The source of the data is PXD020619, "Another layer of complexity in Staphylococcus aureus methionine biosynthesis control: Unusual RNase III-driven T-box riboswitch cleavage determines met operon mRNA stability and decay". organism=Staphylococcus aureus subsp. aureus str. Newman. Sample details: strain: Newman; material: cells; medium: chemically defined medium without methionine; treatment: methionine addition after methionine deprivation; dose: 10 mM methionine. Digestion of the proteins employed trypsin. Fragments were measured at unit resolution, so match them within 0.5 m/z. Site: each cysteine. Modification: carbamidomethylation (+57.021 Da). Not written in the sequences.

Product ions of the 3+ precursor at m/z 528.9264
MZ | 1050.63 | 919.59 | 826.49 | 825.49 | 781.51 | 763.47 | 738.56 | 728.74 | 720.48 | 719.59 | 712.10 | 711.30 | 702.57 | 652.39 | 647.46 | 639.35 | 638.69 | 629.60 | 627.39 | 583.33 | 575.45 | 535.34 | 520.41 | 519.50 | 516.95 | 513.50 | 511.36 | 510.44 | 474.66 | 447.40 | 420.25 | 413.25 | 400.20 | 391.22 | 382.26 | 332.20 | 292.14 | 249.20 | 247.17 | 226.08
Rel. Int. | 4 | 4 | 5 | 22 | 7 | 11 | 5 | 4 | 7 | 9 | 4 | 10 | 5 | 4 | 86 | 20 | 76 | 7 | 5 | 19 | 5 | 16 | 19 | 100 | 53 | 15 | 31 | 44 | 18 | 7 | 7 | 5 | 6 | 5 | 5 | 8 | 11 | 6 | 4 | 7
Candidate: YKQDPQSYKDNAK
Confidence: 0.99
Chemical formula: C69H105N19O24; Calculated mass: 1583.7580 Da; Intensity explained: 40%; Backbone bonds with an ion: 9 of 12; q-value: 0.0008; Protein match: Uncharacterized protein (NWMN_1645, A0A0H3K8U0); Protein positions: 38-50; Species: Staphylococcus aureus; Measured neutral mass: 1583.757 Da; Order taken from the database: Y1-K2, P5-Q6, N11-A12
Annotated peaks: 647.46 -> y11^2 | 516.95 -> y9-H2O^2 | 825.49 -> y7 | 583.33 -> y10^2 | 535.34 -> b4 | 292.14 -> b2 | 719.59 -> b12^2 | 332.20 -> y3 | 447.40 -> y4 | 420.25 -> b3 | 738.56 -> y6 | 826.49 -> y7 13C | 575.45 -> y5 | 413.25 -> y7^2 | 702.57 -> y12-H2O^2 | 627.39 -> b10^2 | 1050.63 -> y9